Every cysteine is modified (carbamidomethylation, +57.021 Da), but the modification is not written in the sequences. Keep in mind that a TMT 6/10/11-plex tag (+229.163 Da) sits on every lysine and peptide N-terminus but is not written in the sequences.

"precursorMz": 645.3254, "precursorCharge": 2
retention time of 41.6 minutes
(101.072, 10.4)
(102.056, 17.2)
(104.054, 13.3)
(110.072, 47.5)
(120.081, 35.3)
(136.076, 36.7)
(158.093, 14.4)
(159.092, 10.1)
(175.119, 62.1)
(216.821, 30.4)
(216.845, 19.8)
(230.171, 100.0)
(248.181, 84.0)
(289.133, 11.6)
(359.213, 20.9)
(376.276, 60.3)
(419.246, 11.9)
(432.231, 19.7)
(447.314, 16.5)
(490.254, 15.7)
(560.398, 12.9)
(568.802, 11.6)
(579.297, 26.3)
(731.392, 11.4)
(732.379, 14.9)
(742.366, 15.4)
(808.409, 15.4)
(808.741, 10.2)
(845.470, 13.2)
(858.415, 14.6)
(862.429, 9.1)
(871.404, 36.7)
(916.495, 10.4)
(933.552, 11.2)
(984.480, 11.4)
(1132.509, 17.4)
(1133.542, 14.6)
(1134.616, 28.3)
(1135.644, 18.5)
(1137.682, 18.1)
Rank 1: SDFYEIMR [confident]
Modifications: only the fixed ones | Formula: C55[13C]4H89N12[15N]O17S | Error: +2.9 ppm | Cleavages seen: 6 of 7 | From protein: Patatin-like phospholipase domain containing 6 (Pnpla6, M0R715) | Location: 595-602 | Organism: Rattus norvegicus
Peak annotations: 102.06: imm. E, 104.05: imm. M, 120.08: imm. F, 136.08: imm. Y, 158.09: y1-NH3, 175.12: y1, 230.17: whole tag, 289.13: y2-NH3, 419.25: y3, 432.23: b2, 579.30: b3, 742.37: b4, 858.42: y6, 871.40: b5, 984.48: b6

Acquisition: Species of origin: Rattus norvegicus. Recorded for this sample: material: adenohypophysis; multiplexed conditions: negative control and GnRH (gonadorelin) treated. Digestion of the proteins employed trypsin. These are HCD spectra acquired on Q Exactive HF.